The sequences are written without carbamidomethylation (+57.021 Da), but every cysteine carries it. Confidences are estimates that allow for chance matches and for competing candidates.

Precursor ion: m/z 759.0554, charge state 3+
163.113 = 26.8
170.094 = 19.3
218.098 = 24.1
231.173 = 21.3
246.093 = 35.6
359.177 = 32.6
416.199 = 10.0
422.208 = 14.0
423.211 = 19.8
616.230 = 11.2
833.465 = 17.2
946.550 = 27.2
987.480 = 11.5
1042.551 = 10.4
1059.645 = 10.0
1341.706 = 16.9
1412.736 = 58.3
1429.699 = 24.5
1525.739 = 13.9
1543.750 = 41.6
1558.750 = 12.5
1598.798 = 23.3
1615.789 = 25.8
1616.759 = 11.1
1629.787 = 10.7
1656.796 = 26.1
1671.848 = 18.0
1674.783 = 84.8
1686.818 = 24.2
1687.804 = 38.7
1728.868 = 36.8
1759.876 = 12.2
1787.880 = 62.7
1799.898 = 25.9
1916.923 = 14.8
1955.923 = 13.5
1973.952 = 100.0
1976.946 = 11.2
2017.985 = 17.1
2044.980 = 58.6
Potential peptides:
  NMLGGCPKERAEISMLEGAVL, probability 90%
Modifications: only the fixed ones
Monoisotopic mass: 2274.1170 Da
Cleavages seen: 9 of 20
Taxon: Schistosoma japonicum
Precursor neutral mass: 2274.144 Da
Peptide ends: one end was not made by the enzyme
Order not fixed by the main ion series: N1-M2, G5-S14, V20-L21
Fragment ions: a2+ (218.098), y2+ (231.173), b2+ (246.093), b3+ (359.177), b4+ (416.199), b6-NH3+ (616.230), b18++ (987.480), b14-H2O+ (1525.739), b14+ (1543.750), b15-H2O+ (1656.796), b15+ (1674.783), a16+ (1759.876), b16+ (1787.880), b17+ (1916.923), b18-H2O+ (1955.923), b18+ (1973.952), b19+ (2044.980)

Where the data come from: Organism of origin: Malus domestica. The study asks whether the apple kinase MdMPK4 phosphorylates the transcription factor MdERF17, which contributes to chlorophyll degradation in fruit peel. An in vitro kinase assay was run and the reaction product was analysed by LC-MS/MS to map phosphorylation sites. Protease used: chymotrypsin. Recorded on Q Exactive.